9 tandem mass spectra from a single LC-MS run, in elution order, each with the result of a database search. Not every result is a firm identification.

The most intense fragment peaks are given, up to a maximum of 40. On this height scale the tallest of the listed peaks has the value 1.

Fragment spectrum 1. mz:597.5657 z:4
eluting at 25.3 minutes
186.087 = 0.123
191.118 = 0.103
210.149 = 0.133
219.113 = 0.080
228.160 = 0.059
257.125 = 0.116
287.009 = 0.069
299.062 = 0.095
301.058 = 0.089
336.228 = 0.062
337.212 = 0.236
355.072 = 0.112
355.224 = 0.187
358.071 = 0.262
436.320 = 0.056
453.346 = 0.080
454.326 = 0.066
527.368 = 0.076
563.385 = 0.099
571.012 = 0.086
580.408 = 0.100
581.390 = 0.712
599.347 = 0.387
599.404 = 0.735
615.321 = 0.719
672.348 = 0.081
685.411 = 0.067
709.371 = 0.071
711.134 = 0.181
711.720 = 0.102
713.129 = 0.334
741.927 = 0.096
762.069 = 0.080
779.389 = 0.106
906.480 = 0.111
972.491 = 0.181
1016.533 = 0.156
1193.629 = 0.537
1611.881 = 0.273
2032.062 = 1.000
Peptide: NAAVPLDRVDKNTSYKPTNQR, probability 90%
Ions assigned: [(186.087, "b2+"), (257.125, "b3+"), (615.321, "y5+"), (906.480, "y7+"), (1016.533, "y17++"), (2032.062, "y17+")]

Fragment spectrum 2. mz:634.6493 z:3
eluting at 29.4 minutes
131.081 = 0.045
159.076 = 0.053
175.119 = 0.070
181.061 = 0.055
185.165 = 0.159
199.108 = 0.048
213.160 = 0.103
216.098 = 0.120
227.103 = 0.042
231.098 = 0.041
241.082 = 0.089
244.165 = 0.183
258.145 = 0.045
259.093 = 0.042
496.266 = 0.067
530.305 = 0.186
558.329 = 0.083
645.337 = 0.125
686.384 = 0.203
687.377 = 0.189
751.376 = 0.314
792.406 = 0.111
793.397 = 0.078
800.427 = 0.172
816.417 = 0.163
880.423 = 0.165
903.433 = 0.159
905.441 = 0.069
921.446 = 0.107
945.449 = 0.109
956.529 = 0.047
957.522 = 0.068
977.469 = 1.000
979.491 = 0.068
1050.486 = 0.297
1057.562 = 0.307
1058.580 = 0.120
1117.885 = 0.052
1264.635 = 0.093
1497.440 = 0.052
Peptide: IKQVTEEEEEESNLPK, probability 90%
Ions assigned: [(244.165, "y2+"), (558.329, "y5+"), (687.377, "y6+"), (816.417, "y7+"), (945.449, "y8+")]

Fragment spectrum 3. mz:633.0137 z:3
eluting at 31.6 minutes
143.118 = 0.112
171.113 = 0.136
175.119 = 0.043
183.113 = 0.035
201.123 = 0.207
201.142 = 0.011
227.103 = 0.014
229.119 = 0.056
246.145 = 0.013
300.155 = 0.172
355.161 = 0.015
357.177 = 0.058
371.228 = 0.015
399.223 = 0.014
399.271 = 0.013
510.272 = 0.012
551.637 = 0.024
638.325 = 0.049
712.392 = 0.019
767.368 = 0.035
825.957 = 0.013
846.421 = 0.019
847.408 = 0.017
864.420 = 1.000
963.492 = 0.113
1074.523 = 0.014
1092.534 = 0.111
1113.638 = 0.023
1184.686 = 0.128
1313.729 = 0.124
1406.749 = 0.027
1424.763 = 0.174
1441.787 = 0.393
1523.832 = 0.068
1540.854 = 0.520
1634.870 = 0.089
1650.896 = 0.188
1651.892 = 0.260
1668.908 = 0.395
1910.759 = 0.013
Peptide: DIQVQEANKQELLGRR, probability 90%
Ions assigned: [(175.119, "y1+"), (201.123, "a2+"), (229.119, "b2+"), (357.177, "b3+"), (712.392, "y12-H2O++"), (825.957, "y14-H2O++"), (1184.686, "y10+"), (1313.729, "y11+"), (1424.763, "y12-NH3+"), (1441.787, "y12+"), (1523.832, "y13-NH3+"), (1540.854, "y13+"), (1650.896, "y14-H2O+"), (1651.892, "y14-NH3+"), (1668.908, "y14+")]
Probably co-isolated: AVEVPEQTAYR, charge 2, m/z 631.82; its peaks: b2+ 171.113, b3+ 300.155, b4+ 399.223, y5+ 638.325, y6+ 767.368, y7+ 864.420, y8+ 963.492, y9+ 1092.534

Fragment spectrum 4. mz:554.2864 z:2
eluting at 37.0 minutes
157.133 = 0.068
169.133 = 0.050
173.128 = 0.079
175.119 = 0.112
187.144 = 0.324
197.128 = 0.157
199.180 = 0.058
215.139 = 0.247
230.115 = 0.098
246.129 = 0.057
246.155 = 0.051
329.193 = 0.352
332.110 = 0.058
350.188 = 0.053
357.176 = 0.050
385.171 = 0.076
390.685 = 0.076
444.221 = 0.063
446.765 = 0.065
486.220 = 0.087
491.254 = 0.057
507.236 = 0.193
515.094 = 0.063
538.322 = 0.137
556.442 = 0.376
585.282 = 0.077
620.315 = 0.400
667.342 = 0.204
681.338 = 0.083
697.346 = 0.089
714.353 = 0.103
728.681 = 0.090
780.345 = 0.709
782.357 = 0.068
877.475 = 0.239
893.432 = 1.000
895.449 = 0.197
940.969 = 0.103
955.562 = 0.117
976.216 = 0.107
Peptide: TIIC[Carbamidomethyl]ITC[Carbamidomethyl]AR, probability 99%
Ions assigned: [(175.119, "y1+"), (187.144, "a2+"), (197.128, "b2-H2O+"), (215.139, "b2+"), (246.155, "y2+"), (390.685, "y6++"), (507.236, "y4+"), (620.315, "y5+"), (780.345, "y6+"), (893.432, "y7+")]

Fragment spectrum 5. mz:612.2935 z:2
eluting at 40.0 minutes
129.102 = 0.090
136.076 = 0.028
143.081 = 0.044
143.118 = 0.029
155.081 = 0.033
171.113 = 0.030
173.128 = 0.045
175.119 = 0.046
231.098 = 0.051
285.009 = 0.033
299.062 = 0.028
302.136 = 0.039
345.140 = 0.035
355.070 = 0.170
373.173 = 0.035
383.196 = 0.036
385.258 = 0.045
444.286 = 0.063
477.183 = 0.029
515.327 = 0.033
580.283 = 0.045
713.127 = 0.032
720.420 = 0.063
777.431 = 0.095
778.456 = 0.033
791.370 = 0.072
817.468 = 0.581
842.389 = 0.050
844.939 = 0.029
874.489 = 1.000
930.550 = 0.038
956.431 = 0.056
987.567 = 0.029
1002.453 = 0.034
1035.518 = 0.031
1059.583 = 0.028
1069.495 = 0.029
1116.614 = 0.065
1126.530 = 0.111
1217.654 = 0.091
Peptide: PGLNFDNYQR, probability 90%
Ions assigned: [(136.076, "imm. Y"), (155.081, "b2+"), (175.119, "y1+"), (580.283, "y4+"), (842.389, "y6+"), (956.431, "y7+"), (1069.495, "y8+"), (1126.530, "y9+")]

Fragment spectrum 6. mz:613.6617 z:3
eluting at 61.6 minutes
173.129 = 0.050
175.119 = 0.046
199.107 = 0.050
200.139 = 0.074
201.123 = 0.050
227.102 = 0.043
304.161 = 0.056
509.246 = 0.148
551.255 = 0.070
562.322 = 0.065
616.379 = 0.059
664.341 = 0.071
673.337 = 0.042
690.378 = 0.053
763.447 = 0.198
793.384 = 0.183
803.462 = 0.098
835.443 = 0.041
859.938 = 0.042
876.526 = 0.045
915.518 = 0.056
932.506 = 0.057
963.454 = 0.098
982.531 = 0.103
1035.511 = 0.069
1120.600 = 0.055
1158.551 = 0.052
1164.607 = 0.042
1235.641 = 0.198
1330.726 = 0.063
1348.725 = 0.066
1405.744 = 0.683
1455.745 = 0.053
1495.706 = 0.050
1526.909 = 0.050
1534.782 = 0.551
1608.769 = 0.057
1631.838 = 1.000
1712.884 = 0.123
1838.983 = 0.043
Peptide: HSGNIPLDEIFEIARK, probability 90%
Ions assigned: [(509.246, "b5+"), (616.379, "y5+"), (763.447, "y6+"), (876.526, "y7+"), (963.454, "b9+"), (1120.600, "y9+"), (1330.726, "y11+"), (1838.983, "prec+")]

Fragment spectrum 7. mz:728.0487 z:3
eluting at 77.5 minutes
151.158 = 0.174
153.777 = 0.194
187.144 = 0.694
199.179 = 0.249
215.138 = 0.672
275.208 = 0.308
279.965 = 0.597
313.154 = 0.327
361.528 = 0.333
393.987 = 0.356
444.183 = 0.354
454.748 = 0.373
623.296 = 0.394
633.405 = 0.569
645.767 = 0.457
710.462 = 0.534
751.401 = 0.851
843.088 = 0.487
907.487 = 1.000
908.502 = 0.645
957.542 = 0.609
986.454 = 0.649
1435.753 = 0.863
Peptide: ITGFTDIGEDILGVTDIM[Oxidation]KK, probability 60%
Ions assigned: [(187.144, "a2+"), (215.138, "b2+"), (275.208, "y2+"), (751.401, "y6+"), (907.487, "y8+")]

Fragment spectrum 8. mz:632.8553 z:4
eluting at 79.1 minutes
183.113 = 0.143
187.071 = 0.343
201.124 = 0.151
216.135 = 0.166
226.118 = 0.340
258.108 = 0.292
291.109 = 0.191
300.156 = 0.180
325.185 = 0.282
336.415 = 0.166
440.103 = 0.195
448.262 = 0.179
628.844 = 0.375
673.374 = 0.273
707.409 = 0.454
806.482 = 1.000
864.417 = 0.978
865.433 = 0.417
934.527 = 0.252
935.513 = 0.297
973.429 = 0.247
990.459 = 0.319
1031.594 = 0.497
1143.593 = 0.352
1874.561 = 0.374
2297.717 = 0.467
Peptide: SKVEKDIDEVLQIPQVFINVSK, probability 90%
Ions assigned: [(216.135, "b2+"), (628.844, "b11++"), (707.409, "y6+"), (806.482, "y7+"), (1031.594, "y9+"), (1143.593, "b10+")]

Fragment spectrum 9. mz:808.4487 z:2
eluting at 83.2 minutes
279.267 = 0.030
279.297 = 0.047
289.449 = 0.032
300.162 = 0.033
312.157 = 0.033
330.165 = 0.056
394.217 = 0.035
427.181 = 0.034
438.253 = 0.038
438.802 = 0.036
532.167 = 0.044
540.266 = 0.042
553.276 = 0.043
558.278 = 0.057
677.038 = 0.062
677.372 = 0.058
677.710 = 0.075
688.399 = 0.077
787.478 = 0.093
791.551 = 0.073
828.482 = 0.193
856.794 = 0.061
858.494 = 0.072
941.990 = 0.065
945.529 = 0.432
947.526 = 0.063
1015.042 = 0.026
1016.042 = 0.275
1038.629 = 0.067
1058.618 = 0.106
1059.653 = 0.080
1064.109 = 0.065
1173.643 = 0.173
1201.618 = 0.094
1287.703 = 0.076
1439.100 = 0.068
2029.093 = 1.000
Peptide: LDTIDISAVIAESIR, probability 99%
Ions assigned: [(312.157, "b3-H2O+"), (330.165, "b3+"), (540.266, "b5-H2O+"), (558.278, "b5+"), (688.399, "y6+"), (787.478, "y7+"), (858.494, "y8+"), (945.529, "y9+"), (1058.618, "y10+"), (1173.643, "y11+")]

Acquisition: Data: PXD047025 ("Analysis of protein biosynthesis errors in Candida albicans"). Taxonomy: Candida albicans. Conditions of this sample: strain: T0; genotype: wild type; material: cells; medium: YPD; time: exponential phase (OD 1.0-1.5). Digestion enzyme: trypsin. The instrument in this experiment was Q Exactive.